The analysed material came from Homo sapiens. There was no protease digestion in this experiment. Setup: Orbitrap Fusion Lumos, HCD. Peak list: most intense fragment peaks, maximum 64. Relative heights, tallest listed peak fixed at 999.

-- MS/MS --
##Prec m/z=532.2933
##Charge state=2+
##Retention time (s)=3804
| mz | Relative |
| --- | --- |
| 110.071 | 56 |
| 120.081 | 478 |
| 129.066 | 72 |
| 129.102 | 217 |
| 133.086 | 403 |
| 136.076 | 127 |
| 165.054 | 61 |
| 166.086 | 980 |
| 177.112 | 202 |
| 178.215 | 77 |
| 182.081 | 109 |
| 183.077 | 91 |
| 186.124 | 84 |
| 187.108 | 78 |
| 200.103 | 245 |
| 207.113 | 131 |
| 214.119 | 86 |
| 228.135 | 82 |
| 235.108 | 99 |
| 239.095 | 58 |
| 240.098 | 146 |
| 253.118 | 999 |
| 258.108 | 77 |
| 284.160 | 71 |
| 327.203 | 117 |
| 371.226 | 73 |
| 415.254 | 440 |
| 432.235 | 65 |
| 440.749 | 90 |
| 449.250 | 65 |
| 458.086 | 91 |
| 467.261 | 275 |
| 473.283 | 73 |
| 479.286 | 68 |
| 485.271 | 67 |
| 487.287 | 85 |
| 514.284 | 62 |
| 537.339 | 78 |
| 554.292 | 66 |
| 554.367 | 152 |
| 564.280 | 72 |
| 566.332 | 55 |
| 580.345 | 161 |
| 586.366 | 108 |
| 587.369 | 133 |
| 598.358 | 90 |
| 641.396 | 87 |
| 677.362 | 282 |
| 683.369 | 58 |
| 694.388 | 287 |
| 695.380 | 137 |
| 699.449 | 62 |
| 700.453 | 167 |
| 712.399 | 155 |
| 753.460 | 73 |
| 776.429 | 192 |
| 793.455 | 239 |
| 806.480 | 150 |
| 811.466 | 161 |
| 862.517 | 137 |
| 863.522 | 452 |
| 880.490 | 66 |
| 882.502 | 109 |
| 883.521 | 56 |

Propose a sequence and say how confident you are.
EQKVLNVSF, very high, 99%

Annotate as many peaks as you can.
120.081 is Imm-F, 166.086 is y1, 186.124 is int NV-CO, 187.108 is int VS, 214.119 is int NV, 228.135 is int LN, 235.108 is y2-H2O, 240.098 is b2-H2O, 253.118 is y2, 258.108 is b2, 327.203 is int VLN, 440.749 is b8-H2O^2, 467.261 is b4-H2O, 485.271 is b4, 580.345 is b5-H2O, 598.358 is b5, 694.388 is b6-H2O, 712.399 is b6, 793.455 is b7-H2O, 806.480 is y7, 811.466 is b7, 880.490 is b8-H2O
Apparently also in the isolation window: AQYLINARL (2+, m/z 531.31): 200.103 is b2, 473.283 is y4, 586.366 is y5, 699.449 is y6, 862.517 is y7